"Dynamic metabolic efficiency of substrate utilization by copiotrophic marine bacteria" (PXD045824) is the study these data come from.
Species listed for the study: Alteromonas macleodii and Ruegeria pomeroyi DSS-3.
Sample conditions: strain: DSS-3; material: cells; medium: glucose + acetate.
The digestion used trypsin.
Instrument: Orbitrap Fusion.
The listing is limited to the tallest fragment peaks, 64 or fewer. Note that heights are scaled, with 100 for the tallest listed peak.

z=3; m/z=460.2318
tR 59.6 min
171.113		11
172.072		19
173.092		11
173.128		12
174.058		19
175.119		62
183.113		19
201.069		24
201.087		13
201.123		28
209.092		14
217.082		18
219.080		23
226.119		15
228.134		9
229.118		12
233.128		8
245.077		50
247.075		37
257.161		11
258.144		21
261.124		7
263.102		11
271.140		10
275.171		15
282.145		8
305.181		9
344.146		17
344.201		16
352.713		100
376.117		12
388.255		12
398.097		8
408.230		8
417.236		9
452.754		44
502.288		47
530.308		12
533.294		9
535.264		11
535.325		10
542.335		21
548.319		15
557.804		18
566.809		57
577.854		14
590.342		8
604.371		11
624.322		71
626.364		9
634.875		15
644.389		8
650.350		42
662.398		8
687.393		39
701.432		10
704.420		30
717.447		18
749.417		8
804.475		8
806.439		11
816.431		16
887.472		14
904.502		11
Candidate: MDEVAEPYIRR
Posterior probability: 99%
Could also be: -
Chemical formula: C59H95N17O19S
Theoretical neutral mass: 1377.6711 Da
Precursor error: +1.8 ppm
Source protein: Uridylate kinase (pyrH, Q5LSV4)
Location: 119-129
Taxon: Ruegeria pomeroyi
Observed mass: 1377.674 Da
Order taken from the database: P7-R10
Ions assigned: 175.119 y1; 704.420 y5; 352.713 y5++; 417.236 y6++; 904.502 y7; 452.754 y7++; 502.288 y8++; 566.809 y9++; 624.322 y10++; 247.075 b2; 376.117 b3; 590.342 y4-NH3; 687.393 y5-NH3; 344.201 y5-NH3++; 816.431 y6-NH3; 408.230 y6-H2O++; 887.472 y7-NH3; 557.804 y9-H2O++; 219.080 a2; 171.113 internal-VA; 173.092 internal-AE-CO; 201.087 internal-AE; 201.123 internal-EV-CO; 217.082 internal-DE-CO; 229.118 internal-EV; 233.128 internal-PY-CO; 245.077 internal-DE; 261.124 internal-PY; 344.146 internal-DEV; 530.308 internal-PYIR